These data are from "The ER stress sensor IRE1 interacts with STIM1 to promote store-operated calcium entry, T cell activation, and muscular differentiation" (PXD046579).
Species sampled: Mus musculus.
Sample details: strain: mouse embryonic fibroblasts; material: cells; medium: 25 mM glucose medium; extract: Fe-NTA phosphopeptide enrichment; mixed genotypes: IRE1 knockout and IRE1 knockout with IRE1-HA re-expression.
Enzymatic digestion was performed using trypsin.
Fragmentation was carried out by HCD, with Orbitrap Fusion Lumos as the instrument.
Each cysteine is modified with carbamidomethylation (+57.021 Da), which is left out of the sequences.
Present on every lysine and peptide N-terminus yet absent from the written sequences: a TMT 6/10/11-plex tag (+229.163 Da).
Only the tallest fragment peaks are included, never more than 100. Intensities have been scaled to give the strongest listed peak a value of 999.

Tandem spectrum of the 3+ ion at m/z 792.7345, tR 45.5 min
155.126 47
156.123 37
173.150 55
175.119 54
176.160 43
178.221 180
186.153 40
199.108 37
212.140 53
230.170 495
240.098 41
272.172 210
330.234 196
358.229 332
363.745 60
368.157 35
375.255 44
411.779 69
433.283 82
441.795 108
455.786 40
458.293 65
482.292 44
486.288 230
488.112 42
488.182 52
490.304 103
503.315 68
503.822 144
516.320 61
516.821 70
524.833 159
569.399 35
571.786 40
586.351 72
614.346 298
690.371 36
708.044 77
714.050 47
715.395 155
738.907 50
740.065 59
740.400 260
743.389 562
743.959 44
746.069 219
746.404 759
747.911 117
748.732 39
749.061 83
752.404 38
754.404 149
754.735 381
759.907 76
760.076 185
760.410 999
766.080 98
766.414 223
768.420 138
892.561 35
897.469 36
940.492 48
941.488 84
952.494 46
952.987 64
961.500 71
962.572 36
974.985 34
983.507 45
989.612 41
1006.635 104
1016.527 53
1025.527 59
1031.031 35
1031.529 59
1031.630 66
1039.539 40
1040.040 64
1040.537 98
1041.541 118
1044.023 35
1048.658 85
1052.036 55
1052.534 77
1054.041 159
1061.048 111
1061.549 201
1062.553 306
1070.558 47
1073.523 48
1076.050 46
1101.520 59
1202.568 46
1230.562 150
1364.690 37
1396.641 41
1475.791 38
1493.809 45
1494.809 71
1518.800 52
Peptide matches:
1. QQQEPTCEPS[Phospho]PKRPR | confident
Modifications: phosphorylation on S10
Theoretical neutral mass: 2375.1823 Da
Intensity explained: 34%
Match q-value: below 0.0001
Protein match: High mobility group protein HMGI-C (Hmga2, P52927)
Position in protein: 35-49
Observed mass: 2375.182 Da
Residues the ladder does not order: P5-T6, P9-S10, P11-R13
Peak annotations:
  175.119 y1
  230.170 cleaved tag
  272.172 y2
  330.234 a1
  358.229 b1
  433.283 y5-NH3++
  441.795 y5++
  458.293 a2
  486.288 b2
  488.182 int EPTC
  524.833 y7-H3PO4++
  586.351 a3
  614.346 b3
  715.395 a4
  743.389 b4
  760.076 precursor-H3PO4+++
  768.420 y11-H3PO4++
  941.488 b6
  1048.658 y7-H3PO4
  1073.523 a7
  1101.520 b7
  1202.568 a8
  1230.562 b8
  1396.641 b10-H3PO4